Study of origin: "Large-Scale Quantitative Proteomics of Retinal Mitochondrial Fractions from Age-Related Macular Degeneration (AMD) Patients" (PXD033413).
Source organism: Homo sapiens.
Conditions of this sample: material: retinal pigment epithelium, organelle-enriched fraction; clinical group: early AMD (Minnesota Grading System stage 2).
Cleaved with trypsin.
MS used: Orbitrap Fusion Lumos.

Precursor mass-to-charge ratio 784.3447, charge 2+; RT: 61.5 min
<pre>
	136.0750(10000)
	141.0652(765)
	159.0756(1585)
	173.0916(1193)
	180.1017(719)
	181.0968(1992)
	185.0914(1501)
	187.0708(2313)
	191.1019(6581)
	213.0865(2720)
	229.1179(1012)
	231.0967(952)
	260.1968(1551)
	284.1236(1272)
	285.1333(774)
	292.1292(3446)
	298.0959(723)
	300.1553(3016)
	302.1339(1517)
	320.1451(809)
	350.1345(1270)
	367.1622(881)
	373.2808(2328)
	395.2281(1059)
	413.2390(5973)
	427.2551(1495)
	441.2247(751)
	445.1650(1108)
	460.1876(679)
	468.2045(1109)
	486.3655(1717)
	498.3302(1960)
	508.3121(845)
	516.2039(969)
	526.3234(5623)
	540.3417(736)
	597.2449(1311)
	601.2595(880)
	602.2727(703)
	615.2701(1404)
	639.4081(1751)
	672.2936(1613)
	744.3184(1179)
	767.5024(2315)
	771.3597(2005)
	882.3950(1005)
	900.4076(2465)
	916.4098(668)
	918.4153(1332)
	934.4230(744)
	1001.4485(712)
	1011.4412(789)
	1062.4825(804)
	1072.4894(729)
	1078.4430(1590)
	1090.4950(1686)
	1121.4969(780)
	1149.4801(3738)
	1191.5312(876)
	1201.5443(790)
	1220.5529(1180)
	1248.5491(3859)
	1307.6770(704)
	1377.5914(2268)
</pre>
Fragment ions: 191.10: y2 +TA, 320.15: y3 +E, 934.42: y8, 1090.50: y10 +GV, 187.07: b2 +GE, 350.13: b3 +Y, 918.42: b8, 1078.44: b9 +C[+57.0215], 1149.48: b10 +A, 1248.55: b11 +V, 1377.59: b12 +E, 173.09: y2-18, 302.13: y3-18, 916.41: y8-18, 1072.49: y10-18, 1201.54: y11-17, 460.19: b4-18, 900.41: b8-18, 159.08: a2, 1220.55: a11, 213.09: int(ET-18), 229.12: int(VE), 231.10: int(ET), 285.13: int(FH), 292.13: int(YQ), 298.10: int(HC[+57.0215]), 300.16: int(AVE), 441.22: int(GVFH), 445.17: int(FHC[+57.0215]), 468.20: int(HC[+57.0215]AV), 516.20: int(FHC[+57.0215]A), 136.08: imm. Y
Best hit: GEYQGVFHC[+57.0215]AVETA (0.99)
Calculated mass: 1566.6773 Da
Bond coverage: 9 of 13
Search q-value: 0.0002
Protein: Mitochondrial dicarboxylate carrier (SLC25A10, Q9UBX3)
Residues: 232-245
Order taken from the database: G1-E2, G5-V6, F7-H8, T13-A14